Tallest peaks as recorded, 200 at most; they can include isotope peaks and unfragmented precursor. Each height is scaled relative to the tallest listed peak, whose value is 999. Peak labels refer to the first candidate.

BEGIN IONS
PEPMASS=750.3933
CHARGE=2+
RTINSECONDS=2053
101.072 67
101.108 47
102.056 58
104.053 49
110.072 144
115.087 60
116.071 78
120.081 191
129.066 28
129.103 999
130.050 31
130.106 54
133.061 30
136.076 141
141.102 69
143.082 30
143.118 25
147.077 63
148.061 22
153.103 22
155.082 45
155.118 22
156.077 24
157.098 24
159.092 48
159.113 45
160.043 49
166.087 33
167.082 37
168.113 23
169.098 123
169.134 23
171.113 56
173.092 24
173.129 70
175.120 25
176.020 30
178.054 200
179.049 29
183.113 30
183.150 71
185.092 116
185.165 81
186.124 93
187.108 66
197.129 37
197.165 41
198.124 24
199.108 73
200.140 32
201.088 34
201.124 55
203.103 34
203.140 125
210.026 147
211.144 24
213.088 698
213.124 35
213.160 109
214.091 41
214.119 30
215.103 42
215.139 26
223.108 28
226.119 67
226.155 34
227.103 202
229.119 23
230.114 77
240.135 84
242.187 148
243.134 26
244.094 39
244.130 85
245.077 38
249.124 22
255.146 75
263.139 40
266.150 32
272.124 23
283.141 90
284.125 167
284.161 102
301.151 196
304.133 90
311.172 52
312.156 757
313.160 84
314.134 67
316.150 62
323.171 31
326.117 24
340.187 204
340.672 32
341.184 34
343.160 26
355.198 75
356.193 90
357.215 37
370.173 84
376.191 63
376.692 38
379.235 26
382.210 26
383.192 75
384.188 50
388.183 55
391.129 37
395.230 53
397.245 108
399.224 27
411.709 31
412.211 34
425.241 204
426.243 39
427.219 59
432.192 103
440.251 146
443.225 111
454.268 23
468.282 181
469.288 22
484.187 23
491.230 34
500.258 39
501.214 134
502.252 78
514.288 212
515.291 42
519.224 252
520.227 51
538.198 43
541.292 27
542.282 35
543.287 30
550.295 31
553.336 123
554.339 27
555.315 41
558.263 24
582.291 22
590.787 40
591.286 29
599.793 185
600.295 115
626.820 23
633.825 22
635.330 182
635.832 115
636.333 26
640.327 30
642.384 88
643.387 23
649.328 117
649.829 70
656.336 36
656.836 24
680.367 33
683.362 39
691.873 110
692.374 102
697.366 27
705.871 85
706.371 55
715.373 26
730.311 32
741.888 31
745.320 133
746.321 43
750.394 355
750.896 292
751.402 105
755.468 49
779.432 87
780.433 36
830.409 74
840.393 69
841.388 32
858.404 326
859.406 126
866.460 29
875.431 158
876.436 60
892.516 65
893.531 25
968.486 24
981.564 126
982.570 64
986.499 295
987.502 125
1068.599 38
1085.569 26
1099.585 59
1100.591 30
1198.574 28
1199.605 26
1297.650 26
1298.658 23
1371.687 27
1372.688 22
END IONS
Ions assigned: 203.140: y2, 514.288: y5, 642.384: y6, 755.468: y7, 981.564: y9, 1068.599: y10, 1371.687: y13, 186.124: b2, 301.151: b3, 432.192: b4, 519.224: b5, 745.320: b7, 858.404: b8, 986.499: b9, 542.282: b10++, 1198.574: b11, 599.793: b11++, 1297.650: b12, 649.328: b12++, 705.871: b13++, 399.224: y4-H2O, 168.113: b2-H2O, 169.098: b2-NH3, 283.141: b3-H2O, 284.125: b3-NH3, 501.214: b5-H2O, 840.393: b8-H2O, 968.486: b9-H2O, 590.787: b11-H2O++, 640.327: b12-H2O++, 101.108: a1, 491.230: a5, 830.409: a8, 741.888: parent-NH3++, 750.394: parent++, 312.156: PDV internal, 314.134: SPE internal, 340.187: PEL internal, 341.184: KPD internal, 391.129: GDMS internal, 425.241: PDVL internal, 427.219: SPEL internal, 440.251: KPDV internal, 454.268: LKPD internal, 468.282: PELK internal, 680.367: PELKPD internal, 102.056: immonium E, 104.053: immonium M, 313.160: PDV internal 13C, 426.243: PDVL internal 13C, 469.288: PELK internal 13C, 515.291: y5 13C, 520.227: b5 13C, 591.286: b11-H2O++ 13C, 600.295: b11++ 13C, 643.387: y6 13C, 649.829: b12++ 13C, 706.371: b13++ 13C, 746.321: b7 13C, 750.896: parent++ 13C, 751.402: parent++ 13C2, 859.406: b8 13C, 982.570: y9 13C, 987.502: b9 13C, 1298.658: b12 13C, 1372.688: y13 13C
Proposed peptide: KGDMSPELKPDVLA, probability 99%
Theoretical neutral mass: 1498.7701 Da
Mass error: +1.3 ppm
Backbone bonds with an ion: 12 of 13
Observed mass: 1498.772 Da
Specificity: one end was not made by the enzyme

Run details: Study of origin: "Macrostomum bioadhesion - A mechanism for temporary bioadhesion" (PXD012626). The sample is from Macrostomum lignano. The sample: strain: DV1; material: tail tissue; extract: deglycosylated. Protease for the digest: Lys-N. Tandem mass spectra were obtained on Q Exactive by means of HCD fragmentation.